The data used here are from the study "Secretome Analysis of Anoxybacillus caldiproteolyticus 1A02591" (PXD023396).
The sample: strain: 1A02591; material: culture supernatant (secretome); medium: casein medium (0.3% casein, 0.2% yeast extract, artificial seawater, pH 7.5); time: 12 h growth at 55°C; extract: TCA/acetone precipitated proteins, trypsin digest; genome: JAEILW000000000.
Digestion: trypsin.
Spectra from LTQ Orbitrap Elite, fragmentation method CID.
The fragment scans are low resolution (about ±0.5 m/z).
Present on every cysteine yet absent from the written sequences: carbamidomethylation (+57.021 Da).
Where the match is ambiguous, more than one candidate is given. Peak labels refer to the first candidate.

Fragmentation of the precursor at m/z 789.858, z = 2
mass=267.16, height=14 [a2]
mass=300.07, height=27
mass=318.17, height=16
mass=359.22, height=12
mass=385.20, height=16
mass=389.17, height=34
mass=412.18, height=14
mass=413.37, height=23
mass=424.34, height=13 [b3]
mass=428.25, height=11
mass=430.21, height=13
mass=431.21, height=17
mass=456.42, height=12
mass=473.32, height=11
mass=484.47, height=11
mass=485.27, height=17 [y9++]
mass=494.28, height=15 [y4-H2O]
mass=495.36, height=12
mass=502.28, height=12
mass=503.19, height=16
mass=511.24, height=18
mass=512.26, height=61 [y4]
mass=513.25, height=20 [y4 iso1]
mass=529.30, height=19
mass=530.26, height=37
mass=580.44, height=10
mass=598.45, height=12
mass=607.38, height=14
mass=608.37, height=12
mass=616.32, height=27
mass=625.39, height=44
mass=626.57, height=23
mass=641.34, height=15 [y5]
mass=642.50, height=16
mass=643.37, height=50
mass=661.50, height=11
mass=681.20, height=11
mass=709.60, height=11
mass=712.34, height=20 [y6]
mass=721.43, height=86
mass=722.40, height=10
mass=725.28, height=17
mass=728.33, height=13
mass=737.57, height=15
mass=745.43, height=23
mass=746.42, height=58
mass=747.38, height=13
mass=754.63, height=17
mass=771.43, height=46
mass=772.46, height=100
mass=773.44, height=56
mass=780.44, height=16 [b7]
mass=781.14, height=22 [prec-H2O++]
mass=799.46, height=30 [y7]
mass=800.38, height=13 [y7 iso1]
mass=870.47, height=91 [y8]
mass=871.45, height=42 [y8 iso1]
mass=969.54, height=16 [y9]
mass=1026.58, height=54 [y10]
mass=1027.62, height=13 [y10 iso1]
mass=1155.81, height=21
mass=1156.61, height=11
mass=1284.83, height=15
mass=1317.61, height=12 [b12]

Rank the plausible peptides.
{"MYEEGVASAEHIDK": 0.99}